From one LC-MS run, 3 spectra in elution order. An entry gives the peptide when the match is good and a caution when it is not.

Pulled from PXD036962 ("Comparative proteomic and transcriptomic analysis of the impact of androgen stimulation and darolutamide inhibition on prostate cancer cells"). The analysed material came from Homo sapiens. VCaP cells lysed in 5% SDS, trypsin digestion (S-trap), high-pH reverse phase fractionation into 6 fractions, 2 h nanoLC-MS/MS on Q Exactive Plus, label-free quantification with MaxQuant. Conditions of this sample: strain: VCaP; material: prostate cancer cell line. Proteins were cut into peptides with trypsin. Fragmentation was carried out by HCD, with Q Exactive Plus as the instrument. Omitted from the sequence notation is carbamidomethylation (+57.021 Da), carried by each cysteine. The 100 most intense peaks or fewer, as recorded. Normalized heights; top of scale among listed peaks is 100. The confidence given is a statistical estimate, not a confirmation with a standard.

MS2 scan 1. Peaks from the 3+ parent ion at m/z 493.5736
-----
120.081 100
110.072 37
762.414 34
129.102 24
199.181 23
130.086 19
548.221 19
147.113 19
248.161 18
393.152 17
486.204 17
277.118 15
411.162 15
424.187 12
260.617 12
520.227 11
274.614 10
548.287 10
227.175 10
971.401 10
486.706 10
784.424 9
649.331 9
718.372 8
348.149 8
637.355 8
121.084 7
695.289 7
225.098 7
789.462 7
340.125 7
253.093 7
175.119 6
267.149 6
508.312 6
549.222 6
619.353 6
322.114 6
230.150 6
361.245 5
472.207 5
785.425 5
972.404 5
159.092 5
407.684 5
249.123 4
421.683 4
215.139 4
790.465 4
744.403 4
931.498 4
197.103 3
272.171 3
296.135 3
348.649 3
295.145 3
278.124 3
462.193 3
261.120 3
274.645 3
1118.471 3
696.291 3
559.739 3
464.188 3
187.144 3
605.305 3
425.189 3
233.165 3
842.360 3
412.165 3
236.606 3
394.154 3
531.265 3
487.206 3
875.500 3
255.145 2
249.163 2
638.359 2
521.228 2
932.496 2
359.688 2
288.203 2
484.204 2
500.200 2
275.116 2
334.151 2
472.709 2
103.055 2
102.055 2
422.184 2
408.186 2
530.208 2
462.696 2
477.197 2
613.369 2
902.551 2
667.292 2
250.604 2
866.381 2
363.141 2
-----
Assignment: [+27.9949]-SHSAHFFEFLTK (0.90)
Modifications: formylation on the N-terminus
Annotated peaks:
Imm-E 102.06
Imm-H 110.07
Imm-F 120.08
Imm-F isotope 121.08
y1-H2O 129.10
y1-NH3 130.09
y1 147.11
int. LT-CO 187.14
int. LT 215.14
a2 225.10
y2-H2O 230.15
y2 248.16
int. FE-CO 249.12
y2 isotope 249.16
b2 253.09
int. FF-CO 267.15
b5++ 274.61
b5++ isotope 275.12
int. FE 277.12
int. HSA-H2O 278.12
int. FF 295.15
int. HSA 296.14
b3-H2O 322.11
b3 340.13
b6++ 348.15
b6++ isotope 348.65
y3 361.25
b4-H2O 393.15
b4-H2O isotope 394.15
b4 411.16
b4 isotope 412.17
b7++ 421.68
b7++ isotope 422.18
int. FFE 424.19
int. FFE isotope 425.19
b8-H2O++ 477.20
b8++ 486.20
b8++ isotope 486.71
b8++ 2nd isotope 487.21
y4 508.31
a5 520.23
a5 isotope 521.23
b5-H2O 530.21
b5 548.22
b5 isotope 549.22
b9++ 559.74
y10-NH3++ 605.31
y5 637.36
y5 isotope 638.36
a6 667.29
b6 695.29
b6 isotope 696.29
y6 784.42
y6 isotope 785.43
b7 842.36
y7 931.50
y7 isotope 932.50
b8 971.40
b8 isotope 972.40
b9 1118.47

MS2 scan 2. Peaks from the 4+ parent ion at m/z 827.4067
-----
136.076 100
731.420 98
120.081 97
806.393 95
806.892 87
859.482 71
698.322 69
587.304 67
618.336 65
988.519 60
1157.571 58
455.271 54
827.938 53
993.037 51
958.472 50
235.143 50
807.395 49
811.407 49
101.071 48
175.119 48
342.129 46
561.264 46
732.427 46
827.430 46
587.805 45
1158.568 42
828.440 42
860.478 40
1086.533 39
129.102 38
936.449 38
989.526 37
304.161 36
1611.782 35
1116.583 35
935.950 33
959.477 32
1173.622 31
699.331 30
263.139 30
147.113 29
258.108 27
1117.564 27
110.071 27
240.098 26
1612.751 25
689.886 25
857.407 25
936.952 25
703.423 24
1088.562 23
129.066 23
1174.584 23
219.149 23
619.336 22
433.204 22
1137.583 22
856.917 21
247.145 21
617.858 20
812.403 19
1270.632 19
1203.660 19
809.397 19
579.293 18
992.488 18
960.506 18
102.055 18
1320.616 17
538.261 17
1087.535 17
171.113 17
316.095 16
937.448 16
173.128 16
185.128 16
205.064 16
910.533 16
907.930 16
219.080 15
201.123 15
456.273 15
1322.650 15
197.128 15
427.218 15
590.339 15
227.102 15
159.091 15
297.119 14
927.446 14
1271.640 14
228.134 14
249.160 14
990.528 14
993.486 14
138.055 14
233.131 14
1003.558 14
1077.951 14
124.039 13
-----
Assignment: RGIQYLQEQGM[+15.9949]LGTTPEDIAQFLHQEER as its M+3 isotope (0.95)
Modifications: oxidation on M11
Annotated peaks:
Imm-Q 101.07
Imm-E 102.06
Imm-H 110.07
Imm-F 120.08
Imm-Y 136.08
int. GI 171.11
y1 175.12
int. IA 185.13
int. GM[+15.9949] 205.06
int. PE 227.10
int. QE-H2O 240.10
int. QE 258.11
y2 304.16
int. PED 342.13
y3 433.20
b4 455.27
b4 isotope 456.27
y4 561.26
y9++ 579.29
b10++ 587.30
b10++ isotope 587.81
a5 590.34
b5 618.34
b5 isotope 619.34
y5 698.32
y5 isotope 699.33
a6 703.42
b6 731.42
b6 isotope 732.43
y13++ 806.39
y13++ isotope 806.89
y13++ 2nd isotope 807.40
y6 811.41
y6 isotope 812.40
y14++ 856.92
b7 859.48
y16-NH3++ 927.45
y16++ 935.95
y16++ isotope 936.45
y16++ 2nd isotope 936.95
y16++ 3rd isotope 937.45
y7 958.47
y7 isotope 959.48
b8 988.52
b8 isotope 989.53
b8 2nd isotope 990.53
y17++ 992.49
y8 1086.53
y8 isotope 1087.54
b9 1116.58
y9 1157.57
y9 isotope 1158.57
y13 1611.78

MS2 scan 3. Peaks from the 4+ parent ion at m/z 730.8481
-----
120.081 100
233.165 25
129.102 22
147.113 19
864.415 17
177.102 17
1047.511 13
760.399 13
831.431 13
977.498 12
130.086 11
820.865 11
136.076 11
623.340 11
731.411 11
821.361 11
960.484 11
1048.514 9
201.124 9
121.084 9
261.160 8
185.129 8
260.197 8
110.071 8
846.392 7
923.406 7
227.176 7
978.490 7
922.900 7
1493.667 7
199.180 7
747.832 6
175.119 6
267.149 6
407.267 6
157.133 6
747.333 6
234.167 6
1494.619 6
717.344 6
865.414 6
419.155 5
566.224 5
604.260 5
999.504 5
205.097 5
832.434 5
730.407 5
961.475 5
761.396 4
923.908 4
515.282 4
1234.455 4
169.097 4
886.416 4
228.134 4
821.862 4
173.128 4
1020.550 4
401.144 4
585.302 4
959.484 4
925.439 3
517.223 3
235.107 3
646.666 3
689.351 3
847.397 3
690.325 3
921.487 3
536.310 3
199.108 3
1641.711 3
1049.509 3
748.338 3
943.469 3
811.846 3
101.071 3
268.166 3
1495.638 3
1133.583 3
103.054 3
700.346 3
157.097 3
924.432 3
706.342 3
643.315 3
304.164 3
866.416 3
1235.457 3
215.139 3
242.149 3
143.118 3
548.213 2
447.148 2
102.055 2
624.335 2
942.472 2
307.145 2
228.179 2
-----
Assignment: FISDKDASIVGFFDD[-18.0106]SFSEAHSEFLK (0.40); or FISDKDASIVGFFD[-18.0106]DSFSEAHSEFLK (0.40); or FISDKDASIVGFFDDS[-18.0106]FSEAHSEFLK (0.10)
The doubt is over which residue is modified.
Annotated peaks, assuming the first:
Imm-E 102.06
Imm-H 110.07
Imm-F 120.08
Imm-F isotope 121.08
y1-H2O 129.10
y1-NH3 130.09
y1 147.11
int. VG 157.10
int. IS-CO 173.13
int. GF-CO 177.10
int. IS 201.12
int. GF 205.10
a2 233.17
a2 isotope 234.17
int. SF 235.11
y2 260.20
b2 261.16
int. VGF 304.16
y3 407.27
int. D[-18.0106]SFS 419.16
int. FDD[-18.0106]S 447.15
y4 536.31
y5 623.34
b6 706.34
y13++ 747.33
y13++ isotope 747.83
y13++ 2nd isotope 748.34
y6 760.40
y6 isotope 761.40
y14-H2O++ 811.85
y14++ 820.87
y14++ isotope 821.36
y14++ 2nd isotope 821.86
y7 831.43
y7 isotope 832.43
b8-H2O 846.39
b8-H2O isotope 847.40
b8 864.42
b8 isotope 865.41
b8 2nd isotope 866.42
y16++ 922.90
y16++ isotope 923.41
y16++ 2nd isotope 923.91
b25+++ 925.44
y8-H2O 942.47
b9-H2O 959.48
y8 960.48
b9 977.50
y9 1047.51
y9 isotope 1048.51
y9 2nd isotope 1049.51
b11 1133.58
y13 1493.67